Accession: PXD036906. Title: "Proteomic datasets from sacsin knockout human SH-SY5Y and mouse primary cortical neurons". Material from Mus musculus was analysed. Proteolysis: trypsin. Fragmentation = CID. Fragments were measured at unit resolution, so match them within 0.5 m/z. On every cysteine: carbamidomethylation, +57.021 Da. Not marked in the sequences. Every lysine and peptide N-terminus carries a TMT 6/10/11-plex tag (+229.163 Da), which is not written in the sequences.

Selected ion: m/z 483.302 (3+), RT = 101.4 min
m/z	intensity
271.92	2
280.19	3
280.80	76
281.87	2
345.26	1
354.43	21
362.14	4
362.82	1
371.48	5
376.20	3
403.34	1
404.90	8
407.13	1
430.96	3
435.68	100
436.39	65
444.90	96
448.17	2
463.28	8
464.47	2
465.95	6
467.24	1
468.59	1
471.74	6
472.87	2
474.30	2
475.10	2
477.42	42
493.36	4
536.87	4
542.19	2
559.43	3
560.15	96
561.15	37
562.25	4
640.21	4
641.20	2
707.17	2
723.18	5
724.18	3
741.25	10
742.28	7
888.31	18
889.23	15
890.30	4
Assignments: y1 +K at 376.20 | y2 +S at 463.28 | y3 +P at 560.15 | y3++ at 280.80 | y4++ +F at 354.43 | b4 at 640.21 | b5 +T at 741.25 | b6 +F at 888.31 | b6++ at 444.90 | b7++ +P at 493.36 | b8++ +S at 536.87 | y3-H2O at 542.19 | b5-H2O++ at 362.14 | b6-H2O++ at 435.68 | parent-H2O+++ at 477.42 | y2 isotope at 464.47 | y3 isotope at 561.15 | b4 isotope at 641.20
Leading candidate: SPLLTFPSK (99%)
Elemental formula: C63[13C]8H116N12[15N]2O17 | Theoretical neutral mass: 1446.8852 Da | Bond coverage: 5 of 8 | Protein's organism: Mus musculus | Measured neutral mass: 1446.884 Da | Order taken from the database: S1-L4